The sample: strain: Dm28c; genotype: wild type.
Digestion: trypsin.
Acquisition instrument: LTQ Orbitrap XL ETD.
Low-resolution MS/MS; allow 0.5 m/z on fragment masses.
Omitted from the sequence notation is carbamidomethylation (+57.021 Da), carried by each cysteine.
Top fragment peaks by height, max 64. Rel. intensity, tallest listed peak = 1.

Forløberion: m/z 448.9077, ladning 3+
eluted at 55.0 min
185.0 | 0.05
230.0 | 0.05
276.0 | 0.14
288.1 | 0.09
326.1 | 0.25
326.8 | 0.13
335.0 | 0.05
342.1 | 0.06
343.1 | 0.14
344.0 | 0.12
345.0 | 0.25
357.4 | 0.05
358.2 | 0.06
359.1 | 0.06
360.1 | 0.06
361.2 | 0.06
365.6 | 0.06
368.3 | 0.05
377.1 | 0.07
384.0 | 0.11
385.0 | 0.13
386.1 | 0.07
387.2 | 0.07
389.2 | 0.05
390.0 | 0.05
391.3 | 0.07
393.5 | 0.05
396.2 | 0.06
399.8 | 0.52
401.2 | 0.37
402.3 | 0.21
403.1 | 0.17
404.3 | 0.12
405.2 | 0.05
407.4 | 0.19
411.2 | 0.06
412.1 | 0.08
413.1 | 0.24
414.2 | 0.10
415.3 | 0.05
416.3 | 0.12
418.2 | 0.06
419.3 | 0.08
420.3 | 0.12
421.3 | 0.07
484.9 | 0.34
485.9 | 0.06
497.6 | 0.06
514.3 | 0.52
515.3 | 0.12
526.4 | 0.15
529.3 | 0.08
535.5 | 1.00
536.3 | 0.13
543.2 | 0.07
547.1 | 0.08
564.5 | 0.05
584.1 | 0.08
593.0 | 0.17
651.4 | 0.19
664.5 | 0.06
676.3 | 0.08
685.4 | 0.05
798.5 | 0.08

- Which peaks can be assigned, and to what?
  {"y2+": 288.1, "y3+": 401.2, "y4+": 514.3, "y5+": 651.4, "y5++": 326.1, "y6+": 798.5, "y6++": 399.8, "y8++": 484.9, "y9++": 535.5, "y10++": 593.0, "b2+": 276.0, "b3+": 377.1, "b5+": 547.1, "b7++": 416.3, "b7-H2O++": 407.4, "y4+ isotope": 515.3}

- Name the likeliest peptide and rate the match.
  CDTAVFHLILR
Estimated probability: 99%